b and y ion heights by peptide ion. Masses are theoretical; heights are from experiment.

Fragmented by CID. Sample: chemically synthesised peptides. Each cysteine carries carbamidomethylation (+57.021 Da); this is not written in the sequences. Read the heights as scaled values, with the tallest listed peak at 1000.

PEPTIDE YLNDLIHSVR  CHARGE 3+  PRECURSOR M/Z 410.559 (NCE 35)
-----
	175.119 ... 11 y1
	181.113 ... 3 y3++
	274.187 ... 4 y2
	277.155 ... 176 b2
	306.185 ... 30 y5++
	361.219 ... 36 y3
	362.727 ... 65 y6++
	391.198 ... 25 b3
	420.240 ... 49 y7++
	435.229 ... 13 b7++
	477.262 ... 1000 y8++
	498.278 ... 57 y4
	506.225 ... 20 b4
	528.280 ... 3 b9++
	533.804 ... 192 y9++
	611.362 ... 22 y5
	619.309 ... 13 b5
	724.446 ... 7 y6
	732.393 ... 2 b6
	839.473 ... 2 y7
	953.516 ... 1 y8
-----

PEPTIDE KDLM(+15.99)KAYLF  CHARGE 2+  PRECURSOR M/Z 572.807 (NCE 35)
-----
	166.086 ... 27 y1
	244.129 ... 60 b2
	279.170 ... 169 y2
	316.675 ... 1 b5++
	321.186 ... 2 y5++
	352.194 ... 10 b6++
	357.213 ... 70 b3
	394.704 ... 32 y6++
	433.726 ... 72 b7++
	442.234 ... 33 y3
	451.246 ... 7 y7++
	490.268 ... 1000 b8++
	504.249 ... 147 b4
	513.271 ... 9 y4
	632.344 ... 120 b5
	641.366 ... 82 y5
	703.381 ... 161 b6
	788.401 ... 57 y6
	866.444 ... 255 b7
	901.485 ... 107 y7
	979.528 ... 88 b8
	1016.512 ... 238 y8
-----

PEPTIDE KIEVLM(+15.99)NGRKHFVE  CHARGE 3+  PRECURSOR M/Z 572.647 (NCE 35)
-----
	186.118 ... 3 b3++
	242.186 ... 24 b2
	247.129 ... 44 y2
	266.132 ... 3 y4++
	292.194 ... 3 b5++
	330.179 ... 8 y5++
	371.229 ... 18 b3
	394.197 ... 14 y3
	408.230 ... 13 y6++
	422.733 ... 9 b7++
	436.741 ... 14 y7++
	451.244 ... 9 b8++
	470.297 ... 20 b4
	493.762 ... 26 y8++
	529.295 ... 50 b9++
	531.256 ... 91 y4
	583.381 ... 18 b5
	593.342 ... 86 b10++
	623.822 ... 59 y10++
	659.351 ... 13 y5
	661.872 ... 14 b11++
	673.356 ... 161 y11++
	730.417 ... 35 b6
	735.406 ... 107 b12++
	737.877 ... 845 y12++
	784.940 ... 118 b13++
	794.419 ... 1000 y13++
	815.452 ... 24 y6
	844.460 ... 4 b7
	872.474 ... 10 y7
	901.481 ... 4 b8
	986.517 ... 9 y8
	1057.582 ... 15 b9
	1133.552 ... 2 y9
	1185.677 ... 1 b10
	1246.636 ... 1 y10
	1345.704 ... 1 y11
-----

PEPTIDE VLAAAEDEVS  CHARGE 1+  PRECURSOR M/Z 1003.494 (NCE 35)
-----
	284.197 ... 1 b3
	355.234 ... 4 b4
	426.271 ... 9 b5
	449.188 ... 1 y4
	555.314 ... 43 b6
	578.230 ... 9 y5
	649.268 ... 19 y6
	670.341 ... 76 b7
	720.305 ... 28 y7
	791.342 ... 37 y8
	799.383 ... 355 b8
	898.452 ... 1000 b9
	904.426 ... 3 y9
-----

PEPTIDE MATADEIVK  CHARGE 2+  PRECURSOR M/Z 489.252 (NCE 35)
-----
	147.113 ... 24 y1
	203.085 ... 248 b2
	246.181 ... 17 y2
	302.171 ... 2 y5++
	304.133 ... 71 b3
	359.265 ... 19 y3
	375.170 ... 17 b4
	388.213 ... 133 y7++
	423.732 ... 13 y8++
	603.335 ... 117 y5
	619.239 ... 15 b6
	674.372 ... 208 y6
	732.323 ... 22 b7
	775.420 ... 1000 y7
	831.392 ... 69 b8
	846.457 ... 216 y8
-----

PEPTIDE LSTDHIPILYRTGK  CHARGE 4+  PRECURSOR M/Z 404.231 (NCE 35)
-----
	147.113 ... 3 y1
	153.095 ... 1 y3++
	154.433 ... 1 y4+++
	201.123 ... 53 b2
	204.134 ... 1 y2
	231.145 ... 1 y4++
	246.482 ... 2 y6+++
	277.632 ... 25 b5++
	284.176 ... 4 y7+++
	302.171 ... 14 b3
	305.182 ... 4 y3
	312.677 ... 7 y5++
	316.527 ... 229 y8+++
	334.174 ... 56 b6++
	354.222 ... 44 y9+++
	369.219 ... 26 y6++
	382.701 ... 5 b7++
	417.198 ... 7 b4
	425.761 ... 13 y7++
	437.247 ... 6 b11+++
	438.251 ... 21 y11+++
	439.243 ... 7 b8++
	461.283 ... 9 y4
	471.933 ... 662 y12+++
	474.287 ... 588 y8++
	500.944 ... 1000 y13+++
	530.829 ... 23 y9++
	554.257 ... 116 b5
	577.316 ... 5 b10++
	599.359 ... 10 y10++
	624.346 ... 14 y5
	655.367 ... 1 b11++
	656.872 ... 8 y11++
	667.341 ... 19 b6
	705.891 ... 1 b12++
	707.396 ... 1 y12++
	734.401 ... 1 b13++
	737.430 ... 24 y6
	764.394 ... 3 b7
	850.515 ... 1 y7
	877.478 ... 1 b8
	947.567 ... 2 y8
-----

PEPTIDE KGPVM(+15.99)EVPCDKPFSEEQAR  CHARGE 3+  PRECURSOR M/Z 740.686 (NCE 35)
-----
	246.156 ... 5 y2
	252.132 ... 1 y4++
	265.144 ... 2 b5++
	283.176 ... 3 b3
	374.215 ... 35 y3
	379.199 ... 6 b7++
	382.245 ... 16 b4
	482.230 ... 87 y8++
	503.257 ... 51 y4
	507.741 ... 3 b9++
	529.280 ... 27 b5
	546.278 ... 134 y9++
	565.254 ... 23 b10++
	603.791 ... 17 y10++
	629.302 ... 37 b11++
	632.300 ... 39 y5
	658.323 ... 36 b6
	719.332 ... 1000 y6
	732.333 ... 205 y12++
	751.363 ... 4 b13++
	757.391 ... 236 b7
	781.867 ... 80 y13++
	846.388 ... 21 y14++
	854.444 ... 15 b8
	859.400 ... 18 b15++
	866.400 ... 75 y7
	919.906 ... 26 y15++
	923.921 ... 12 b16++
	963.453 ... 754 y8
	969.440 ... 22 y16++
	987.950 ... 22 b17++
	1014.475 ... 108 b9
	1017.967 ... 15 y17++
	1023.469 ... 23 b18++
	1046.477 ... 88 y18++
	1091.548 ... 19 y9
	1129.502 ... 175 b10
	1206.575 ... 14 y10
	1257.597 ... 33 b11
	1366.606 ... 2 y11
	1463.658 ... 15 y12
	1562.727 ... 1 y13
-----

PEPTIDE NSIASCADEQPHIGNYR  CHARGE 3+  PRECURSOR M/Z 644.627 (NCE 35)
-----
	202.082 ... 14 b2
	255.127 ... 2 y4++
	315.166 ... 113 b3
	338.182 ... 10 y2
	380.198 ... 10 y6++
	386.203 ... 40 b4
	428.725 ... 43 y7++
	452.225 ... 5 y3
	473.235 ... 18 b5
	492.754 ... 33 y8++
	509.247 ... 23 y4
	557.275 ... 39 y9++
	614.789 ... 36 y10++
	622.331 ... 40 y5
	633.266 ... 71 b6
	650.307 ... 12 y11++
	730.323 ... 154 y12++
	740.828 ... 6 b14++
	759.390 ... 14 y6
	773.839 ... 417 y13++
	797.849 ... 21 b15++
	809.357 ... 1000 y14++
	819.330 ... 12 b8
	856.442 ... 33 y7
	865.899 ... 195 y15++
	909.415 ... 15 y16++
	948.373 ... 6 b9
	984.501 ... 4 y8
	1076.431 ... 9 b10
	1113.544 ... 5 y9
	1173.484 ... 1 b11
	1228.571 ... 1 y10
	1299.608 ... 1 y11
-----

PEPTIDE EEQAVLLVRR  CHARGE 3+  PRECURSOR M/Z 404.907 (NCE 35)
-----
	166.114 ... 2 y2++
	175.119 ... 2 y1
	215.648 ... 13 y3++
	259.092 ... 5 b2
	272.190 ... 76 y4++
	328.732 ... 1000 y5++
	378.266 ... 294 y6++
	387.151 ... 28 b3
	413.785 ... 235 y7++
	430.288 ... 1 y3
	477.814 ... 194 y8++
	519.801 ... 1 b9++
	542.335 ... 4 y9++
	543.373 ... 1 y4
	557.257 ... 1 b5
	656.457 ... 1 y5
	670.341 ... 1 b6
	783.425 ... 1 b7
-----

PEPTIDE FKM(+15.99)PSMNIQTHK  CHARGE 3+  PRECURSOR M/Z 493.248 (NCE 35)
-----
	147.113 ... 19 y1
	193.113 ... 10 y3++
	212.107 ... 4 b3++
	257.143 ... 27 y4++
	276.171 ... 341 b2
	284.172 ... 28 y2
	304.149 ... 45 b5++
	313.685 ... 69 y5++
	369.669 ... 72 b6++
	370.706 ... 90 y6++
	385.219 ... 121 y3
	423.206 ... 105 b3
	426.691 ... 91 b7++
	436.226 ... 65 y7++
	479.742 ... 66 y8++
	483.233 ... 331 b8++
	513.278 ... 204 y4
	520.259 ... 11 b4
	528.269 ... 235 y9++
	547.262 ... 41 b9++
	597.786 ... 30 b10++
	601.786 ... 1000 y10++
	607.291 ... 44 b5
	626.362 ... 142 y5
	665.834 ... 233 y11++
	666.315 ... 233 b11++
	738.331 ... 50 b6
	740.405 ... 135 y6
	852.374 ... 49 b7
	871.445 ... 43 y7
	958.477 ... 11 y8
	965.458 ... 5 b8
-----

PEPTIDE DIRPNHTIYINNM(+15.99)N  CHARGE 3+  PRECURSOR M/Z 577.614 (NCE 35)
-----
	229.118 ... 54 b2
	280.096 ... 36 y2
	367.191 ... 10 b6++
	385.219 ... 7 b3
	394.139 ... 35 y3
	417.714 ... 52 b7++
	474.257 ... 75 b8++
	482.272 ... 5 b4
	508.182 ... 56 y4
	555.788 ... 78 b9++
	568.264 ... 62 y9++
	596.315 ... 5 b5
	612.330 ... 99 b10++
	621.266 ... 21 y5
	625.285 ... 4 y10++
	669.352 ... 125 b11++
	673.812 ... 13 y11++
	726.373 ... 318 b12++
	733.374 ... 8 b6
	751.862 ... 25 y12++
	784.329 ... 21 y6
	799.891 ... 1000 b13++
	808.404 ... 9 y13++
	834.422 ... 2 b7
	897.413 ... 4 y7
	947.506 ... 10 b8
	998.461 ... 2 y8
	1110.569 ... 1 b9
	1223.653 ... 1 b10
	1249.563 ... 1 y10
-----

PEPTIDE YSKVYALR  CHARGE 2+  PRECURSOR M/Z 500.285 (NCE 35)
-----
	175.119 ... 43 y1
	251.103 ... 47 b2
	261.655 ... 1 y4++
	288.203 ... 32 y2
	311.190 ... 1 y5++
	356.687 ... 1 b6++
	359.240 ... 123 y3
	375.237 ... 698 y6++
	379.198 ... 138 b3
	413.229 ... 11 b7++
	418.753 ... 347 y7++
	478.266 ... 434 b4
	522.303 ... 1000 y4
	621.372 ... 971 y5
	641.329 ... 41 b5
	712.366 ... 19 b6
	749.467 ... 196 y6
	825.451 ... 43 b7
	836.499 ... 59 y7
-----

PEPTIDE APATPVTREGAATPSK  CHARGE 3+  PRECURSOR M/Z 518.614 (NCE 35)
-----
	166.102 ... 1 y3++
	169.097 ... 42 b2
	240.134 ... 20 b3
	252.145 ... 9 y5++
	316.174 ... 1 y7++
	331.198 ... 13 y3
	341.182 ... 107 b4
	397.730 ... 8 b8++
	432.245 ... 16 y4
	438.235 ... 22 b5
	458.746 ... 13 y9++
	462.251 ... 29 b9++
	490.762 ... 27 b10++
	503.282 ... 32 y5
	509.270 ... 182 y10++
	526.280 ... 6 b11++
	537.303 ... 6 b6
	558.804 ... 15 y11++
	561.799 ... 11 b12++
	574.320 ... 13 y6
	607.330 ... 1000 y12++
	612.323 ... 7 b13++
	631.341 ... 14 y7
	657.854 ... 260 y13++
	693.373 ... 717 y14++
	704.365 ... 13 b15++
	741.899 ... 57 y15++
	760.384 ... 8 y8
	794.452 ... 4 b8
	916.485 ... 1 y9
	923.495 ... 1 b9
	1223.638 ... 2 b13
-----